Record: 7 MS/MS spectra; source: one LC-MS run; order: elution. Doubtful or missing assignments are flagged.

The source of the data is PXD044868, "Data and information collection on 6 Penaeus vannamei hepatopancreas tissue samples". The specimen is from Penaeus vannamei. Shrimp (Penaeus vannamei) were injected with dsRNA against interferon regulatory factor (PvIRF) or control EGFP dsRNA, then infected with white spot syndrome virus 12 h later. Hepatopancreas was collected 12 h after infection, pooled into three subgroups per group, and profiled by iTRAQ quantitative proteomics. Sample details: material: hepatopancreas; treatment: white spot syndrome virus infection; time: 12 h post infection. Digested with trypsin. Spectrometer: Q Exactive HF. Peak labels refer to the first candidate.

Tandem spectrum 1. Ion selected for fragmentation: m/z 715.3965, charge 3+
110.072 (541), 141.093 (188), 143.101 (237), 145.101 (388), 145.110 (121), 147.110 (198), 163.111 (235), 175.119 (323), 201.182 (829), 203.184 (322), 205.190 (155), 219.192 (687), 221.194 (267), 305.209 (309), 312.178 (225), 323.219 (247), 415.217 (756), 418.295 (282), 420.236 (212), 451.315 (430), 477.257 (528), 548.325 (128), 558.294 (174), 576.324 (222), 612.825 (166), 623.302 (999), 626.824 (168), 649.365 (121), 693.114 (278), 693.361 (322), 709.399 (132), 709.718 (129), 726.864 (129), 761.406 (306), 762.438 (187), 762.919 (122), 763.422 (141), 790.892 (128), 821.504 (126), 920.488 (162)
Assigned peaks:
451.315 y1 +K(itraq8)
821.504 y4 +EQI
418.295 b1 +(itraq8)-L
649.365 b3 +C(pam)G
762.438 b4 +I
558.294 b7^2 +HTD
626.824 b8^2 +H
726.864 b10^2 +AE
790.892 b11^2 +Q
709.399 prec-H2O^3
709.718 prec-NH3^3
110.072 Imm-H
Possible sequences:
* (itraq8)-LC(pam)GIHTDHAEQIK(itraq8) [75%]
* none of these [25%]

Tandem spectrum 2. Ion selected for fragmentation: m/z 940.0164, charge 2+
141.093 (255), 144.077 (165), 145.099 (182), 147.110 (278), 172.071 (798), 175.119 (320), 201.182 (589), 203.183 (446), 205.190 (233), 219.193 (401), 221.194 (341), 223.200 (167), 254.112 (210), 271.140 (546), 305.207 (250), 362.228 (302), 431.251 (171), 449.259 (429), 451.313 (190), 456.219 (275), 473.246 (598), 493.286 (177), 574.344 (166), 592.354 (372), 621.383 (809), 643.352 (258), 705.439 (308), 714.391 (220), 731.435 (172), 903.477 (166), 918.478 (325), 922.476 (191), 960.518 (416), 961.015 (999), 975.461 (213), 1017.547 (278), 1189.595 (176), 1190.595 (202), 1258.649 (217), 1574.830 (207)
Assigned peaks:
451.313 y1 +K(itraq8)
621.383 y3 +P(ox)G
574.344 y9^2
362.228 b1 +(itraq8)-G
449.259 b2 +S
975.461 b8
1258.649 b11 +LGL
431.251 b2-H2O
Possible sequences:
* (itraq8)-GSP(ox)GP(ox)AGDLGLP(ox)GK(itraq8) [35%]
* none of these [65%]

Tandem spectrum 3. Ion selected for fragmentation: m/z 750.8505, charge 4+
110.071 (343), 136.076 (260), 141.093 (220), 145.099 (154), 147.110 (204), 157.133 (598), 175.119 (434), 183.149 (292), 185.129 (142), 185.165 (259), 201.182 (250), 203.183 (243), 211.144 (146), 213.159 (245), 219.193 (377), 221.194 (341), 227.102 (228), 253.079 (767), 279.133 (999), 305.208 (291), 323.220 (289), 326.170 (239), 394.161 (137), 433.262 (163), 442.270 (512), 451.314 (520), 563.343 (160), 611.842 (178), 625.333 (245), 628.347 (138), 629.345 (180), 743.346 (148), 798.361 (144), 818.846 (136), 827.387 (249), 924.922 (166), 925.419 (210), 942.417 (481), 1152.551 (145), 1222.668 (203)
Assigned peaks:
175.119 y1 +R
625.333 y5
827.387 y7 +SD
942.417 y8 +D
1152.551 y10 +PL
743.346 b11^2
924.922 b14^2 +FTD
326.170 internal DPL
110.071 Imm-H
136.076 Imm-Y
925.419 b14^2 M+1
Possible sequences:
* (itraq8)-LVAPSGHEDDC(cam)FTDPLDSDTYSVR [90%]
Formula: C121[13C]7H194N33[15N]O47S
Cleavages seen: 6 of 23

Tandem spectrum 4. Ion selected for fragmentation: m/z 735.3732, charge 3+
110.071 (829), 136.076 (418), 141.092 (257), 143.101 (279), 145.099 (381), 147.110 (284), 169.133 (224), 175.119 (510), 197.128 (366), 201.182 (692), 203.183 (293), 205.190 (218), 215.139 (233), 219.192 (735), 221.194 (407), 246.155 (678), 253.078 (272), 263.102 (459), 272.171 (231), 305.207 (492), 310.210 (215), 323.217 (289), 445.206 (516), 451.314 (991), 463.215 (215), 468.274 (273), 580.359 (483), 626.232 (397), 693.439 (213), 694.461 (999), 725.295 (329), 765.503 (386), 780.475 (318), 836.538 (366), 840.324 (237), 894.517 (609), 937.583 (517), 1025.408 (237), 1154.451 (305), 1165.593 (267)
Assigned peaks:
175.119 y1 +R
272.171 y2 +P
694.461 y6
765.503 y7 +A
836.538 y8 +A
937.583 y9 +T
626.232 b6
725.295 b7 +V
840.324 b8 +D
1025.408 b10 +GQ
1154.451 b11 +E
310.210 internal PVL
110.071 Imm-H
Possible sequences:
* HMDGGQVDGQEITAAPVLIPR [99%]
Formula: C94H154N28O31S
Cleavages seen: 11 of 20

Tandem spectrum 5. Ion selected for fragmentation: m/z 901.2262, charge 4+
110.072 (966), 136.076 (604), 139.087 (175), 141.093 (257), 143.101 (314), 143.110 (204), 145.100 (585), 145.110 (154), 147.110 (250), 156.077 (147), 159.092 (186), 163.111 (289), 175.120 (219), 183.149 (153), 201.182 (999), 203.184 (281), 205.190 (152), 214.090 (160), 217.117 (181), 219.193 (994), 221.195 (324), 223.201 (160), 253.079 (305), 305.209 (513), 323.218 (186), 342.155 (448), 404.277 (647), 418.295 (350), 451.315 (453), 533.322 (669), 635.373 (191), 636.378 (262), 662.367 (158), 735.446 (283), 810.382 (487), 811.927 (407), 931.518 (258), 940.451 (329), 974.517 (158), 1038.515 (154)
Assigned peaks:
342.155 y2 +HW
810.382 y6
418.295 b1 +(itraq8)-I
533.322 b2 +D
662.367 b3 +E
940.451 b5 +YD
811.927 b8^2 +YSK(itraq8)
974.517 b11^2 +PLD
931.518 b16^3
110.072 Imm-H
136.076 Imm-Y
159.092 Imm-W
Possible sequences:
* (itraq8)-IDEYDYSK(itraq8)PLDNQVAK(itraq8)PIEEHW [90%]
Formula: C143[13C]21H249N38[15N]3O49
Cleavages seen: 8 of 21

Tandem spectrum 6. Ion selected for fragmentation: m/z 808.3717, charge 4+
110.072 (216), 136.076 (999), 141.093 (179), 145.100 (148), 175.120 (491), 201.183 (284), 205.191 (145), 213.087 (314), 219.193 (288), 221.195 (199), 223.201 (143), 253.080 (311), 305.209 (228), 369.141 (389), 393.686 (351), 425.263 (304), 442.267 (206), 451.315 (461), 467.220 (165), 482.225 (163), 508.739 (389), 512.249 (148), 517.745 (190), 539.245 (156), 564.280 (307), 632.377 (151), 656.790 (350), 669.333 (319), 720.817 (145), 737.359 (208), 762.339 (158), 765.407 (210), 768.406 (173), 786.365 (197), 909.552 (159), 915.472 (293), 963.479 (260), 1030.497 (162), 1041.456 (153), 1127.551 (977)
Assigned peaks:
175.120 y1 +R
425.263 y3 +LH
669.333 y5 +ED
768.406 y6 +V
915.472 y7 +F
1030.497 y8 +D
1127.551 y9 +P
564.280 y9^2
442.267 b1 +(itraq8)-H
786.365 b4 +N(deam)ND
393.686 b4^2
467.220 b5^2 +F
517.745 b6^2 +T
656.790 b8^2 +YD
720.817 b9^2 +Q
508.739 b6-H2O^2
762.339 b10-H2O^2
213.087 internal PD
110.072 Imm-H
136.076 Imm-Y
Possible sequences:
* (itraq8)-HN(deam)NDFTYDQTNYDGLPDFVEDLHR [55%]
* (itraq8)-HNN(deam)DFTYDQTNYDGLPDFVEDLHR [45%]
Too few site-determining ions to place the modification firmly.

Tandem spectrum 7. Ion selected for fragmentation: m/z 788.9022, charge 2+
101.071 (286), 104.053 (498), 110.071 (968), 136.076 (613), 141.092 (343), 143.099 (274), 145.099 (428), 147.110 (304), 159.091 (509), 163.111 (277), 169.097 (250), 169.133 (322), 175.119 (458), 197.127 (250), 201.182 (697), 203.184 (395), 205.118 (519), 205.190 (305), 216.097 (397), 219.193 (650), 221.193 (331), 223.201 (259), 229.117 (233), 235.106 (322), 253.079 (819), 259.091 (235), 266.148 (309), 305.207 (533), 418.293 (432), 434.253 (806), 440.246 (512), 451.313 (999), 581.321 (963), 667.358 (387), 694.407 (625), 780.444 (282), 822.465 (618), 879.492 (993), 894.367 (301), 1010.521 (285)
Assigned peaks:
205.118 y2 +SV
434.253 b1 +(itraq8)-E
581.321 b2 +F
694.407 b3 +I
822.465 b4 +Q
879.492 b5 +G
1010.521 b6 +M
101.071 Imm-Q
104.053 Imm-M
Possible sequences:
* (itraq8)-EFIQGMSQFSV [99%]
Formula: C64[13C]7H109N16[15N]O21S
Cleavages seen: 7 of 10